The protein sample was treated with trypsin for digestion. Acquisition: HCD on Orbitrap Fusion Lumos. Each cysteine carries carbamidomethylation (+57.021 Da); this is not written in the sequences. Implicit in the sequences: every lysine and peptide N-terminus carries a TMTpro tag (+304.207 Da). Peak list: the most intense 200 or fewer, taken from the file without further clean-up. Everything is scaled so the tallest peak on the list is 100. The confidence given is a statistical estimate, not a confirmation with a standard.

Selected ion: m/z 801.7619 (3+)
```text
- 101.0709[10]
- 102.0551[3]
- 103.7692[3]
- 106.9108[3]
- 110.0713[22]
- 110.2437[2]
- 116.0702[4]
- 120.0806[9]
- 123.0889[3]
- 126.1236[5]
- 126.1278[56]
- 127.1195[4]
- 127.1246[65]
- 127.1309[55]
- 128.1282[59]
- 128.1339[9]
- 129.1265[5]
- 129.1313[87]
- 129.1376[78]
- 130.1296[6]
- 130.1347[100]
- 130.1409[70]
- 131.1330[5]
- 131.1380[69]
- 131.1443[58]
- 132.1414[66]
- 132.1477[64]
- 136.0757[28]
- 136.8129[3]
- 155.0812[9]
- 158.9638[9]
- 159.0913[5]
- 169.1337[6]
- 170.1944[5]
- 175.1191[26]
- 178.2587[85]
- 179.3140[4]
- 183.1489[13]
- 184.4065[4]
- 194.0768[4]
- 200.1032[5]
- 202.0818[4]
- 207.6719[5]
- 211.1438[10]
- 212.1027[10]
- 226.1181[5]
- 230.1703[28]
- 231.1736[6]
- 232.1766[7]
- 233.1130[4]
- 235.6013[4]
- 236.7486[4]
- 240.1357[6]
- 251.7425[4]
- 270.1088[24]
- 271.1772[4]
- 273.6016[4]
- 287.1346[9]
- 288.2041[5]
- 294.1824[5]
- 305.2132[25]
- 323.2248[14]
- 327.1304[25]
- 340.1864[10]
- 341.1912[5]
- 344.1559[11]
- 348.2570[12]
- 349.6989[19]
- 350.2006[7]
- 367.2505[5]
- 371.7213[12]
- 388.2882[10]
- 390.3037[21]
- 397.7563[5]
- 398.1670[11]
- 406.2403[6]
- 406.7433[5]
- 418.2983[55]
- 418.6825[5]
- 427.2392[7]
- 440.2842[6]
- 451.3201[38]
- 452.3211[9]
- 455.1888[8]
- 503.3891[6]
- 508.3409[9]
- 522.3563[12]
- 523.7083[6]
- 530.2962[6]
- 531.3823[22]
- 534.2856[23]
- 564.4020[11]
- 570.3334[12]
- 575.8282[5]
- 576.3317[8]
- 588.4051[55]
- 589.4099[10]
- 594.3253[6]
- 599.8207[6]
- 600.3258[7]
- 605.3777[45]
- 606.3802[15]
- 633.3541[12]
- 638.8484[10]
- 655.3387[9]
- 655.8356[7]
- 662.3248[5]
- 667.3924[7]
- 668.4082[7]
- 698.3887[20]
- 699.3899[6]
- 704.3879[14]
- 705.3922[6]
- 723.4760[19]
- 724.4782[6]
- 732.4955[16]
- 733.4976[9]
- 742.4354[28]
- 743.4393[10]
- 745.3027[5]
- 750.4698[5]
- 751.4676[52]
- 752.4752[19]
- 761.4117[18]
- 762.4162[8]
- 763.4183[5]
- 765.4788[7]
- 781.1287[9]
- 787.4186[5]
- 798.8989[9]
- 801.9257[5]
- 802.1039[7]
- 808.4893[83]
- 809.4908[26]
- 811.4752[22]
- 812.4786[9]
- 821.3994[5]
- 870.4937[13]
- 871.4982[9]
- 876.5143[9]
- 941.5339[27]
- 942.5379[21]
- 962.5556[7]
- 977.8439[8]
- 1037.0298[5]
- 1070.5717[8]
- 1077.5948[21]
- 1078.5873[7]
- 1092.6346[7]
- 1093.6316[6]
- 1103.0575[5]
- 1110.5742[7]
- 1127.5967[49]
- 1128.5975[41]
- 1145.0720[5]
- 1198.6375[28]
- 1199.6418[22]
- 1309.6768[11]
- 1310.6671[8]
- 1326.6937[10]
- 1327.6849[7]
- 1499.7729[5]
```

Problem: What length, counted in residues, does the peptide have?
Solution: The peptide is 20 residues long.

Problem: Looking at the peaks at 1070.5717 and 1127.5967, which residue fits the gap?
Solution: The separation is 57.0250, consistent with glycine (G) at residue mass 57.0215.

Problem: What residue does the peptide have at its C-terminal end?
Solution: Arginine, symbol R.

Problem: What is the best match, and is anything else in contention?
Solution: LLGYGPGDQAGEAQHGFLLR (almost certain, 99%)

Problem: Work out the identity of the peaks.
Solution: 175.12 is y1, 288.20 is y2, 605.38 is y5, 742.44 is y6, 371.72 is y6^2+, 870.49 is y7, 941.53 is y8, 1070.57 is y9, 1127.60 is y10, 1198.64 is y11, 599.82 is y11^2+, 1326.69 is y12, 418.30 is b1, 531.38 is b2, 588.41 is b3, 751.47 is b4, 808.49 is b5, 962.56 is b7, 1077.59 is b8, 271.18 is y2-NH3, 427.24 is y7-NH3^2+, 1110.57 is y10-NH3, 1309.68 is y12-NH3, 655.34 is y12-NH3^2+, 390.30 is a1, 503.39 is a2, 723.48 is a4, 155.08 is int(GP), 200.10 is int(QA), 212.10 is int(GPG), 270.11 is int(PGD), 327.13 is int(GPGD), 398.17 is int(PGDQ), 101.07 is immonium Q, 102.06 is immonium E, 110.07 is immonium H, 120.08 is immonium F, 136.08 is immonium Y, 305.21 is tag ion, 126.12 is tag reporter, 126.13 is tag reporter, 127.12 is tag reporter, 127.12 is tag reporter, 127.13 is tag reporter, 128.13 is tag reporter, 128.13 is tag reporter, 129.13 is tag reporter, 129.13 is tag reporter, 129.14 is tag reporter, 130.13 is tag reporter, 130.13 is tag reporter, 130.14 is tag reporter, 131.13 is tag reporter, 131.14 is tag reporter, 131.14 is tag reporter, 132.14 is tag reporter, 132.15 is tag reporter, 589.41 is b3 M+1, 600.33 is y11^2+ M+1, 606.38 is y5 M+1, 655.84 is y12-NH3^2+ M+1, 724.48 is a4 M+1, 743.44 is y6 M+1, 752.48 is b4 M+1, 809.49 is b5 M+1, 871.50 is y7 M+1, 942.54 is y8 M+1, 1128.60 is y10 M+1, 1199.64 is y11 M+1

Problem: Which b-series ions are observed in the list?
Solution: b1, b2, b3, b4, b5, b7 and b8.